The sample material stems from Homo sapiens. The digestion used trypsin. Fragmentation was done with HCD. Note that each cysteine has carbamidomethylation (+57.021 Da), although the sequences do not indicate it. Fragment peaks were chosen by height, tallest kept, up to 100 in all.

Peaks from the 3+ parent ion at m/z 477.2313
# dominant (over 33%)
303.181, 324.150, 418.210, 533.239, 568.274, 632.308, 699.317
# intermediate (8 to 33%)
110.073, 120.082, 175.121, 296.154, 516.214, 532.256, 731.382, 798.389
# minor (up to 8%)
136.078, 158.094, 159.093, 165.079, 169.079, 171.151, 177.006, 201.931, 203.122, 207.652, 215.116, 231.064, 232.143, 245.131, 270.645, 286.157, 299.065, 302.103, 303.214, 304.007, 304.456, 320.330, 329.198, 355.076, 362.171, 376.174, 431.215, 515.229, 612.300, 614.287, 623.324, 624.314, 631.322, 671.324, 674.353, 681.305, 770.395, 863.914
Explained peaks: imm(H) = 110.073 | imm(F) = 120.082 | y_1-NH3 = 158.094 | imm(W) = 159.093 | y_1 = 175.121 | y_2-NH3 = 215.116 | int(N(+0.98)D) = 231.064 | y_2 = 232.143 | int(PF) = 245.131 | y_3-NH3 = 286.157 | a_2 = 296.154 | int(N(+0.98)DA) = 302.103 | y_3 = 303.181 | b_2 = 324.150 | int(PFM) = 376.174 | y_4 = 418.210 | int(WPF) = 431.215 | y_5-H2O = 515.229 | y_5-NH3 = 516.214 | y_5 = 533.239 | b_4 = 568.274 | y_6 = 632.308 | a_5 = 671.324 | b_5-H2O = 681.305 | b_5 = 699.317 | y_7 = 731.382 | a_6 = 770.395 | b_6 = 798.389
Interpretation: HWPFMVVN(+0.98)DAGR
Chance of being right: 0.99
Monoisotopic mass: 1428.6609 Da
Bonds covered: 9 of 11
Species: Homo sapiens
Order taken from the database: H1-W2, P3-F4